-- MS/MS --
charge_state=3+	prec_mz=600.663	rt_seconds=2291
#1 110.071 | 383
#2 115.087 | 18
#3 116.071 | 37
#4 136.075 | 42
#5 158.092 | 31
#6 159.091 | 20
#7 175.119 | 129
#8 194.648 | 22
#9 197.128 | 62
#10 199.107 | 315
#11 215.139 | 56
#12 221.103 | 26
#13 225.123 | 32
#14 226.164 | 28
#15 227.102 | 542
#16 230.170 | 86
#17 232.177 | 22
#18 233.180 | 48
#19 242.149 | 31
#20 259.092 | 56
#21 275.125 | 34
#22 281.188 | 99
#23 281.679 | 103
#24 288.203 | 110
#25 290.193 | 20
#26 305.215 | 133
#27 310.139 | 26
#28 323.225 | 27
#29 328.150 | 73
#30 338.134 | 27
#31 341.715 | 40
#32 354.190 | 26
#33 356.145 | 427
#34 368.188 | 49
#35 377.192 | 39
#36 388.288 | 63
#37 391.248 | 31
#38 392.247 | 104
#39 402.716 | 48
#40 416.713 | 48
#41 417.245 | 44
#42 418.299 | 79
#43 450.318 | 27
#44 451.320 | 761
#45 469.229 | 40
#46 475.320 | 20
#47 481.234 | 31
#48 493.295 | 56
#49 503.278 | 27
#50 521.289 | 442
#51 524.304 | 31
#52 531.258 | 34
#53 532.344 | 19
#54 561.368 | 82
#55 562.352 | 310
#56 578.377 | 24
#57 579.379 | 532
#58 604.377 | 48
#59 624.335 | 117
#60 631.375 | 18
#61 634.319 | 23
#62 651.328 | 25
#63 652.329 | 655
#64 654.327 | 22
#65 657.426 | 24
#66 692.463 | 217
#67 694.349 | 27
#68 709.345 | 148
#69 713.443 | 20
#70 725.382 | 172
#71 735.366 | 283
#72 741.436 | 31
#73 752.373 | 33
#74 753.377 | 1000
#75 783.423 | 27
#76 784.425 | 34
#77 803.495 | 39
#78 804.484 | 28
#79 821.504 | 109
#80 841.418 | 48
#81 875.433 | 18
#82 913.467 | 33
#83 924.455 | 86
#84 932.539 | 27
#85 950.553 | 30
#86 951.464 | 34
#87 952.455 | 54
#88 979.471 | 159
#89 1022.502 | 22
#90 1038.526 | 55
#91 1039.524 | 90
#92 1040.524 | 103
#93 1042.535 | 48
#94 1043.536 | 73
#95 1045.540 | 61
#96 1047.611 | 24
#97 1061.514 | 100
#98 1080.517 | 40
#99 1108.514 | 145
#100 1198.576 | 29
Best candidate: (tmtpro)-SEMTPEELQK(tmtpro) (secure)
Modifications: a TMTpro tag on the N-terminus and a TMTpro tag on K10 | Formula: C65[13C]14H132N14[15N]4O26S | Monoisotopic mass: 1798.9632 Da | Share of listed intensity explained: 69% | Bond coverage: 9 of 9 | Protein: Small nuclear ribonucleoprotein Sm D2 (SNRPD2, P62316) | Organism: Homo sapiens | Precursor neutral mass: 1798.967 Da
Fragment annotation:
y1 451.320
y1(2+) 226.164
y2 579.379
y2(2+) 290.193
y3 692.463
y4 821.504
y5 950.553
y6 1047.611
y6(2+) 524.304
b1 392.247
b2 521.289
b3 652.329
b4 753.377
b6 979.471
b7 1108.514
y2-H2O 561.368
y2-NH3 562.352
y2-NH3(2+) 281.679
y4-H2O 803.495
y4-NH3 804.484
y5-H2O 932.539
b2-H2O 503.278
b3-H2O 634.319
b4-H2O 735.366
a2 493.295
a3 624.335
a4 725.382
a7 1080.517
TP internal 199.107
PE internal 227.102
LQ internal 242.149
EE internal 259.092
TPE-H2O internal 310.139
TPE internal 328.150
PEE-H2O internal 338.134
PEE internal 356.145
PEEL internal 469.229
tag ion 305.215

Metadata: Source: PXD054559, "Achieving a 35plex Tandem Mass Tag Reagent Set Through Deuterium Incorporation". Source species: Homo sapiens. Recorded for this sample: material: cells. The digest was prepared with trypsin. Fragmentation by HCD.